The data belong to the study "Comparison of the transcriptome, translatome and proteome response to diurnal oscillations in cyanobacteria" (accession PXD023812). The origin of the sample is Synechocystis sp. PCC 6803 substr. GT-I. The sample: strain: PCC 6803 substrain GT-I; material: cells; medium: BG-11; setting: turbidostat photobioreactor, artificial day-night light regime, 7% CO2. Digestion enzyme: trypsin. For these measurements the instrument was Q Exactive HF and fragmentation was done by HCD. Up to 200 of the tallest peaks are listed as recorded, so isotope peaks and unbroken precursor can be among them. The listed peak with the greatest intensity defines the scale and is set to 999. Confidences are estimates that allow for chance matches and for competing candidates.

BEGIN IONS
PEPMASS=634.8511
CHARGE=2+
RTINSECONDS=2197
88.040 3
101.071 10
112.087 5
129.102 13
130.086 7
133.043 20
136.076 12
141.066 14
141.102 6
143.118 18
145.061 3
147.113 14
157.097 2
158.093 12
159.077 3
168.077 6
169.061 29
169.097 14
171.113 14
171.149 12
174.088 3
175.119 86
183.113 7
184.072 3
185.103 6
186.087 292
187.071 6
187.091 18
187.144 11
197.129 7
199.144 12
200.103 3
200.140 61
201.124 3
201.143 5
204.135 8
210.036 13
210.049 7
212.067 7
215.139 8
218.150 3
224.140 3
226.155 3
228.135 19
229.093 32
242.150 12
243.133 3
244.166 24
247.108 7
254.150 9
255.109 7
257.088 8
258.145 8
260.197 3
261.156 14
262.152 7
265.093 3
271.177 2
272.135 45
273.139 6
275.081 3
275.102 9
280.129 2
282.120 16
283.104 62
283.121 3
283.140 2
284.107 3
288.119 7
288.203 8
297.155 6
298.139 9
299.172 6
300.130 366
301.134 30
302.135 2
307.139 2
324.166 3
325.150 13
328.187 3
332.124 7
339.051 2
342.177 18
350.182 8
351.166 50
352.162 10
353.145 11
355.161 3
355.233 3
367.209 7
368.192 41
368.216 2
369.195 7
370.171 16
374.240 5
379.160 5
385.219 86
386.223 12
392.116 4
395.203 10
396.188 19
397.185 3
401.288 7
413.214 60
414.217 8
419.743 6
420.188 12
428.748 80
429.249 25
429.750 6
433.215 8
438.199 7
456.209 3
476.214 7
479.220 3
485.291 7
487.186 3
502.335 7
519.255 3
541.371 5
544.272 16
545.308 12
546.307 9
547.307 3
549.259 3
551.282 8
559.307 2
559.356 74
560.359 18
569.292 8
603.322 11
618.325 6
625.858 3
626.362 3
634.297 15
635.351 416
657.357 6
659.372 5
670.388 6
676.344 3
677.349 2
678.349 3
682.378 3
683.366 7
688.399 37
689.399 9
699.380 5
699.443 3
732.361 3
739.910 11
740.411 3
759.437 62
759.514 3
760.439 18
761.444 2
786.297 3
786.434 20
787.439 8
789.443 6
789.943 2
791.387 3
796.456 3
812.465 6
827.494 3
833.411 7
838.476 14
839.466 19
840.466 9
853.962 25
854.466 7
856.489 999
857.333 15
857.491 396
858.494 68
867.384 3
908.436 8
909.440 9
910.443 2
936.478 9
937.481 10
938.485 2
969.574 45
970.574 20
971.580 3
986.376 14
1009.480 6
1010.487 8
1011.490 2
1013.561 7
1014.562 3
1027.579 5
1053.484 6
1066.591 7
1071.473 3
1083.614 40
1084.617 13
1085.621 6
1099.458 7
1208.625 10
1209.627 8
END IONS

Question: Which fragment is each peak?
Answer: 112.087 imm. R-NH3, 141.066 internal GT-H2O, 141.102 internal PA-CO, 158.093 a2, 159.077 internal GT, 168.077 b2-H2O, 169.061 b2-NH3, 169.097 internal PA, 175.119 y1, 186.087 b2, 187.071 internal EG, 187.091 b2 M+1, 187.144 internal TL-CO, 197.129 internal TL-H2O, 200.140 internal NL-CO, 201.143 internal NL-CO M+1, 215.139 internal TL, 228.135 internal NL, 229.093 internal NN, 271.177 y2-NH3, 272.135 a3, 273.139 a3 M+1, 280.129 internal PAE-H2O, 282.120 b3-H2O, 283.104 b3-NH3, 283.121 b3-H2O M+1, 284.107 b3-NH3 M+1, 288.119 internal EGT, 288.203 y2, 298.139 internal PAE, 300.130 b3, 301.134 b3 M+1, 302.135 b3 M+2, 342.177 internal NNL, 355.161 internal PAEG, 385.219 a4, 386.223 a4 M+1, 395.203 b4-H2O, 396.188 b4-NH3, 401.288 y3, 413.214 b4, 414.217 b4 M+1, 419.743 y8-H2O++, 428.748 y8++, 429.249 y8++ M+1, 429.750 y8++ M+2, 456.209 internal PAEGT, 485.291 y9++, 502.335 y4, 559.356 y5, 560.359 y5 M+1, 569.292 internal PAEGTL, 670.388 y6-H2O, 688.399 y6, 689.399 y6 M+1, 759.437 y7, 760.439 y7 M+1, 761.444 y7 M+2, 838.476 y8-H2O, 839.466 y8-NH3, 840.466 y8-NH3 M+1, 856.489 y8, 857.491 y8 M+1, 858.494 y8 M+2, 969.574 y9, 970.574 y9 M+1, 971.580 y9 M+2, 1066.591 y10-NH3, 1083.614 y10, 1084.617 y10 M+1, 1085.621 y10 M+2

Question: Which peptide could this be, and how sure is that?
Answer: ANNLPAEGTLIR, 99%
Probable co-eluting peptide: VGVGEQSAPAILK (2+), giving 147.113 y1, 157.097 b2, 260.197 y2, 541.371 y5, 699.443 y7, 827.494 y8, 1013.561 y10